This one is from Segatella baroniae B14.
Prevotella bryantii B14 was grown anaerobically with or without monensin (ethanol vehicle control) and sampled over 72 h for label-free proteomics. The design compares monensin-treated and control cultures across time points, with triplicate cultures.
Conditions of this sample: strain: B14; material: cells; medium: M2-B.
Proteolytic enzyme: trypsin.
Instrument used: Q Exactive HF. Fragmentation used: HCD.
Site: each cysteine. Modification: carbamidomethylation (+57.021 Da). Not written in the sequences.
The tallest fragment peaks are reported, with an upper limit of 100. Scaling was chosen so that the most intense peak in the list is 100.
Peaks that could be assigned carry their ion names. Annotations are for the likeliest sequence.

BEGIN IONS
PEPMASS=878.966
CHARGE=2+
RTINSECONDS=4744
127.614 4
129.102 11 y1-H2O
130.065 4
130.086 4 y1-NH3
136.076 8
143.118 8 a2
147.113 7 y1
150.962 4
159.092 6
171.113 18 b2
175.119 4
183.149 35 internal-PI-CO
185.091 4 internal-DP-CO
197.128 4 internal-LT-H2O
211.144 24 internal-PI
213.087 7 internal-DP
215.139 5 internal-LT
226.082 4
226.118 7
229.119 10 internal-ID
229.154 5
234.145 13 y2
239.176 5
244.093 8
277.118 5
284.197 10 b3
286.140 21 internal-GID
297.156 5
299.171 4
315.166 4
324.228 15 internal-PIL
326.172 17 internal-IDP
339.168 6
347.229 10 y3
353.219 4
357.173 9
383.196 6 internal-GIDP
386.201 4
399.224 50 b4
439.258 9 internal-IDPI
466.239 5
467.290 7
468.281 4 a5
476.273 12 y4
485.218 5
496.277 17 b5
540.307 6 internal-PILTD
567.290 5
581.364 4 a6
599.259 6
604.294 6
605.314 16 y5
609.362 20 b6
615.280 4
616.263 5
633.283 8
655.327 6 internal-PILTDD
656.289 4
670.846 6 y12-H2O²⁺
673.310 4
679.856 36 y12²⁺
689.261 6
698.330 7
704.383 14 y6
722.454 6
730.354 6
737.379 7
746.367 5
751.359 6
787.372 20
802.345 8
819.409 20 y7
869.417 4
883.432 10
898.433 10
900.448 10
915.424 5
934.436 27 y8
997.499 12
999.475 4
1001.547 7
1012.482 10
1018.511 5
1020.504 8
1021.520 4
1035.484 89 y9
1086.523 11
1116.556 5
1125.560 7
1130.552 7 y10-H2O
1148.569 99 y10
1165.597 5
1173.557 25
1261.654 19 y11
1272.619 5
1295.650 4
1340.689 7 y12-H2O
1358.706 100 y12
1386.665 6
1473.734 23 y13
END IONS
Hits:
* LGIDPILTDDVEELSK	99%
Chemical formula: C77H129N17O29
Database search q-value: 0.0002
From protein: Imidazole glycerol phosphate synthase subunit HisH (hisH, D8DY85)
Position in protein: 23-38
Species: Segatella baroniae
Observed mass: 1755.917 Da